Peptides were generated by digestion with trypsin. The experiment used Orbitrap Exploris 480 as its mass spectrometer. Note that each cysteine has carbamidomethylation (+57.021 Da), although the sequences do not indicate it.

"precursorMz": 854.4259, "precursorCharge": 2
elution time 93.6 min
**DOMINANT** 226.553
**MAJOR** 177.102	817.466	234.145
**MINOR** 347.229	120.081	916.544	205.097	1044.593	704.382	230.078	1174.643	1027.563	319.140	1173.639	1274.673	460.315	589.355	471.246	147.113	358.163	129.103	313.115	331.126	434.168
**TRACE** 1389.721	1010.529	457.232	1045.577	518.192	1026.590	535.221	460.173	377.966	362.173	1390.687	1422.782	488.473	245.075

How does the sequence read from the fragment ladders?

With m/z 854.4259 and charge 2+, the precursor has a neutral mass of 1706.837 Da.

y series, read from the C-terminus, beginning at water plus a proton (19.018):
y1 147.113: +128.095 = K
y2 234.145: +87.032 = S
y3 347.229: +113.084 = L/I
y4 460.315: +113.086 = L/I
y5 589.355: +129.040 = E
y6 704.382: +115.027 = D
y7 817.466: +113.084 = L/I
y8 916.544: +99.078 = V
y9 1044.593: +128.049 = Q
y10 1173.639: +129.046 = E
y11 1274.673: +101.034 = T
What is left from the last y ion to MH+: 433.17 = a gap, left open

b ladder (N-terminus first), start = proton (1.007):
b2 205.097: +204.090 = a mass that would fit F + G
b3 319.140: +114.043 = N
b4 434.168: +115.028 = D
b5 535.221: +101.053 = T

These singly charged ions give only part of the sequence: [gap 204.090]NDTEQVLDELLSK. I and L are not distinguished.

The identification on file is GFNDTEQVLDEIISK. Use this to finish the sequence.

Gap 204.090 -> GF (204.090)
Total: 1706.836 Da calculated, 1706.837 Da from the precursor.

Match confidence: near certain, 99%
Labelled peaks:
120.08 → imm(F)
129.10 → y1-H2O+
147.11 → y1+
177.10 → a2+
205.10 → b2+
230.08 → ND internal
234.15 → y2+
245.08 → DE internal
313.12 → NDT-H2O internal
319.14 → b3+
331.13 → NDT internal
347.23 → y3+
358.16 → LDE internal
434.17 → b4+
457.23 → VLDE internal
460.32 → y4+
471.25 → LDEI internal
518.19 → b5-NH3+
535.22 → b5+
589.36 → y5+
704.38 → y6+
817.47 → y7+
916.54 → y8+
1026.59 → y9-H2O+
1027.56 → y9-NH3+
1044.59 → y9+
1173.64 → y10+
1174.64 → y10+ 13C
1274.67 → y11+
1389.72 → y12+